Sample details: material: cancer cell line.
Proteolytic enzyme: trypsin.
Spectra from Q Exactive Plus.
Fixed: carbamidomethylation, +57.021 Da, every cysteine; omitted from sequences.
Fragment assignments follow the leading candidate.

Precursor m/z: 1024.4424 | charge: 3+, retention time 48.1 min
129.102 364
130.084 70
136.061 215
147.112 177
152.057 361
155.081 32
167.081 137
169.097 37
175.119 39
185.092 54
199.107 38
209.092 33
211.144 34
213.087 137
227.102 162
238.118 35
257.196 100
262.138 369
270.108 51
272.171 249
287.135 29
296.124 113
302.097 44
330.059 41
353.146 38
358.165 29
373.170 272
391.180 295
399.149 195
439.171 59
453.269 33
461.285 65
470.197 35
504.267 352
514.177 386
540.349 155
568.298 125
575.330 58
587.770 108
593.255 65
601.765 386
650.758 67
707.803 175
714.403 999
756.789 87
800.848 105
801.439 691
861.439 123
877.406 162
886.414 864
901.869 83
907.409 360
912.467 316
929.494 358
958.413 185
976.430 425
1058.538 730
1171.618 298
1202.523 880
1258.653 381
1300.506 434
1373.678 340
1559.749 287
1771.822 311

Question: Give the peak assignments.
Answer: {"129.10": "b2^2+", "130.08": "y1-NH3", "147.11": "y1", "167.08": "internal SP-H2O", "185.09": "internal SP", "199.11": "internal PE-CO", "209.09": "internal PE-H2O", "211.14": "internal PL", "213.09": "internal PD", "227.10": "internal PE", "257.20": "b2", "262.14": "y2", "270.11": "internal PDG", "302.10": "internal DGE", "373.17": "y3-H2O", "391.18": "y3", "399.15": "internal EPDG", "453.27": "internal PLLE", "461.29": "b4", "504.27": "y4", "514.18": "internal PDGED", "568.30": "internal PLLED", "575.33": "b5", "601.77": "b11-H3PO4^2+", "650.76": "b11^2+", "707.80": "b13-H3PO4^2+", "714.40": "y6", "756.79": "b13^2+", "800.85": "b15-H3PO4^2+", "801.44": "y7", "877.41": "y16-H2O^2+", "886.41": "y16^2+", "901.87": "b17-H3PO4^2+", "907.41": "b8", "912.47": "y8-NH3", "929.49": "y8", "958.41": "b18-H3PO4^2+", "976.43": "b9-H3PO4", "1058.54": "y9", "1171.62": "y10", "1202.52": "b11-H3PO4", "1258.65": "y11", "1300.51": "b11", "1373.68": "y12", "1559.75": "y14", "1771.82": "y16"}

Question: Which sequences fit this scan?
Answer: KKGFNGCDS(+79.97)PEPDGEDSLEQSPLLEDK
ID confidence: 0.99

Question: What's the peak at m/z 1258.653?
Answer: At m/z 1258.653: y11, corresponding to the last 11 residues (SLEQSPLLEDK), charge 1+.

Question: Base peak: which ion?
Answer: m/z 714.403 is identified as y6, representing the last 6 residues (PLLEDK), charge 1+.

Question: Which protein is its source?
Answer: Myocyte-specific enhancer factor 2D (MEF2D, Q14814), residues 90 to 116.